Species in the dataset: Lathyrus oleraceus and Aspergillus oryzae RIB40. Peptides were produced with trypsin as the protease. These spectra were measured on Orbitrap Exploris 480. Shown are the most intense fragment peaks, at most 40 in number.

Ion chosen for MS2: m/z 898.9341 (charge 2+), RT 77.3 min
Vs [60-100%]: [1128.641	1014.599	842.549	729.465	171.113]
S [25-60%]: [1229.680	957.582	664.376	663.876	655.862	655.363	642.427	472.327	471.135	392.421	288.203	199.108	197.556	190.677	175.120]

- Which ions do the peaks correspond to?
  171.113 int GL
175.120 y(1)
199.108 int PT
288.203 y(2)
471.135 b(4)
472.327 y(4)
642.427 y(6)
655.363 y(13)-NH3^2+
655.862 y(13)-NH3^2+ 13C
663.876 y(13)^2+
664.376 y(13)^2+ 13C
729.465 y(7)
842.549 y(8)
957.582 y(9)
1014.599 y(10)
1128.641 y(11)
1229.680 y(12)

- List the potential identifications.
  (-17.03)-QEDDPTNGDLSGLALLR (prob. 0.99)

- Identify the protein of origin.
  DNA, SC012 (AO090012000254, Q2UDA3, Aspergillus oryzae), residues 221 to 237.

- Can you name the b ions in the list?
  b4.

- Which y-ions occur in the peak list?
  y1, y2, y4, y6, y7, y8, y9, y10, y11, y12 and y13.